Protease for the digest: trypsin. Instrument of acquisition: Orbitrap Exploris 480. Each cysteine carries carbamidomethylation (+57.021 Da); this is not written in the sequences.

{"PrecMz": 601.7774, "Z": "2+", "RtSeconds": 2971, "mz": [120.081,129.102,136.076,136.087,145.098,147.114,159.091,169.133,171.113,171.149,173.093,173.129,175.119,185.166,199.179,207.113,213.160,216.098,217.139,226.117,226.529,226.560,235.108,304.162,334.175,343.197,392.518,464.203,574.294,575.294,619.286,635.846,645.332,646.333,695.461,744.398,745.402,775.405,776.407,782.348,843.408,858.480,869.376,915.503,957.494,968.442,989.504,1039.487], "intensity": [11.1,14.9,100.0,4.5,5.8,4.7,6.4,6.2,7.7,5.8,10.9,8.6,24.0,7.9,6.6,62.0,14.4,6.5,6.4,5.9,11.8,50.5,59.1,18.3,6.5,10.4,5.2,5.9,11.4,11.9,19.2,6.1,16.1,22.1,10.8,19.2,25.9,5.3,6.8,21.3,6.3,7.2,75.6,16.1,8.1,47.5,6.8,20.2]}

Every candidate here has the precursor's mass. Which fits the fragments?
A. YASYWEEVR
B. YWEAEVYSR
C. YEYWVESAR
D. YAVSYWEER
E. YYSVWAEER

The answer is D, YAVSYWEER. b and y ion matches: 4 for A, 2 for B, 2 for C, 9 for D and 3 for E.

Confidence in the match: high, 99%
Interpreted peaks: y1 = 175.119 | y2 = 304.162 | y4 = 619.286 | y5 = 782.348 | y6 = 869.376 | y7 = 968.442 | y8 = 1039.487 | b2 = 235.108 | b3 = 334.175 | a2 = 207.113 | int(AV) = 171.113 | imm. Y = 136.076 | imm. W = 159.091